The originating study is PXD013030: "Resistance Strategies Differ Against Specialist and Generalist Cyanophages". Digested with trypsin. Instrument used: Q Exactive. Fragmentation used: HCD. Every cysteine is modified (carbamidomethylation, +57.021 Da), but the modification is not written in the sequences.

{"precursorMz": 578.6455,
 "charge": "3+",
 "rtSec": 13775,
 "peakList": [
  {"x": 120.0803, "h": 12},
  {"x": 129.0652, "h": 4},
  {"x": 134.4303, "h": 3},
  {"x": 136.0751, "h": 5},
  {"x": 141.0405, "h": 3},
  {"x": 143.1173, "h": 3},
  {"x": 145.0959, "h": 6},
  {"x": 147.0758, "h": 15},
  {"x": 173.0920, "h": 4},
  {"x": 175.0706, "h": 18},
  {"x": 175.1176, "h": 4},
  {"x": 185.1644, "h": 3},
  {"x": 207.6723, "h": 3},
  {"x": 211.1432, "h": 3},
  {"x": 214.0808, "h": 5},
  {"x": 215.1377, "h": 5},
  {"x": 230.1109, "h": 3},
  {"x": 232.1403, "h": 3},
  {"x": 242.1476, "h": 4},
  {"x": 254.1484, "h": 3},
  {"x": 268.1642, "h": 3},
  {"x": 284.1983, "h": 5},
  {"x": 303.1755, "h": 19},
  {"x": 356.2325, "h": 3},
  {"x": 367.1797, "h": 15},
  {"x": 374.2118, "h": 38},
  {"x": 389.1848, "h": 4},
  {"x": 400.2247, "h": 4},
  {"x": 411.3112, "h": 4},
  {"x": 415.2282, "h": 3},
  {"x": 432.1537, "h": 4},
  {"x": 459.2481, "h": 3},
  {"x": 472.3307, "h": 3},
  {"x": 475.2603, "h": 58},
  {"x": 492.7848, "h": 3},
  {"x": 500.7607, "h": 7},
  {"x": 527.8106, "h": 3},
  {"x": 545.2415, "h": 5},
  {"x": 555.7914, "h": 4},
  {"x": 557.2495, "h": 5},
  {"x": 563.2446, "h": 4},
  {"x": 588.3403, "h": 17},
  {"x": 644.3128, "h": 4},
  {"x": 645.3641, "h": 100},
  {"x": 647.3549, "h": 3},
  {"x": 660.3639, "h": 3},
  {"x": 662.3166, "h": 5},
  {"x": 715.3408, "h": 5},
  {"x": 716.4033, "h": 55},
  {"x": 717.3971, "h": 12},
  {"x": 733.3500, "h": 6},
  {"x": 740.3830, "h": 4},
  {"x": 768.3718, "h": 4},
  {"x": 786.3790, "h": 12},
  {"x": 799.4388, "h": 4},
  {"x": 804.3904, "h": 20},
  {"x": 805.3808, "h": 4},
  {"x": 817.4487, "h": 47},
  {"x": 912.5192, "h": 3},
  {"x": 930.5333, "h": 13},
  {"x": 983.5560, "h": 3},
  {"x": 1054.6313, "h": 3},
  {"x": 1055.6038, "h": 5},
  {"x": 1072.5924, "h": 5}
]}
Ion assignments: 129.0652 = AG internal, 145.0959 = TA-28 internal, 147.0758 = a_2, 173.0920 = TA internal, 175.0706 = b_2, 175.1176 = y_1, 214.0808 = b_3-18, 215.1377 = LT internal, 230.1109 = TAG internal, 232.1403 = y_2, 242.1476 = VAA internal, 303.1755 = y_3, 374.2118 = y_4, 389.1848 = GSML internal, 400.2247 = y_9-18^2+, 432.1537 = b_5-18, 475.2603 = y_5, 545.2415 = b_6-18, 563.2446 = b_6, 588.3403 = y_6, 644.3128 = b_7-18, 645.3641 = y_7, 662.3166 = b_7, 715.3408 = b_8-18, 716.4033 = y_8, 733.3500 = b_8, 786.3790 = b_9-18, 799.4388 = y_9-18, 804.3904 = b_9, 817.4487 = y_9, 912.5192 = y_10-18, 930.5333 = y_10, 983.5560 = y_11-18, 1072.5924 = y_12
Sequence: SSGSMLVAALTAGLTAAGR
Confidence in the match: 0.99
Calculated mass: 1732.9142 Da | Error: +0.3 ppm | Intensity explained: 79% | Backbone bonds with an ion: 14 of 18 | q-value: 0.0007 | Neutral mass: 1732.915 Da | Stretches of unproven order: G3-L6